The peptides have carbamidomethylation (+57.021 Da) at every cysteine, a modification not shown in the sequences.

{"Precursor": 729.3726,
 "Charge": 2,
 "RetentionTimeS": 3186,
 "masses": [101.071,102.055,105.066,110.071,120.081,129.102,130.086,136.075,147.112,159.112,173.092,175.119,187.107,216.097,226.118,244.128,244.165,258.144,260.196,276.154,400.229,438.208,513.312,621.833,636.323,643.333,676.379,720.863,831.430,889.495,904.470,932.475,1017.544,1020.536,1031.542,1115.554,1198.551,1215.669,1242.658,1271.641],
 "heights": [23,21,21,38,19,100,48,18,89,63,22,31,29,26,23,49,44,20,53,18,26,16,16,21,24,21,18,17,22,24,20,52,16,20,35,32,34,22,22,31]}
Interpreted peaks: y1-H2O 129.102; y1 147.112; y2 260.196; b3 244.128; y1-NH3 130.086; imm. H 110.071; b12 1198.551; y8 889.495; imm. Q 101.071; b3-H2O 226.118; b2 173.092; imm. E 102.055; y12++ 643.333; y9 1020.536; precursor-NH3++ 720.863; b5 438.208
ID: TAAGHMTQLSAELK 0.90
Modifications: none
Chemical formula: C61H104N18O21S
Monoisotopic mass: 1456.7344 Da
Cleavages seen: 6 of 13
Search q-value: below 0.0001
Order not shown by the fragments: T1-A2, G4-H5, T7-E12

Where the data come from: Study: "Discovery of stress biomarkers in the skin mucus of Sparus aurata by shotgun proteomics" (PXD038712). The sample was sourced from Sparus aurata. Sample details: material: skin mucus; treatment: hypoxia. The proteins underwent trypsin digestion. Instrument of acquisition: Q Exactive.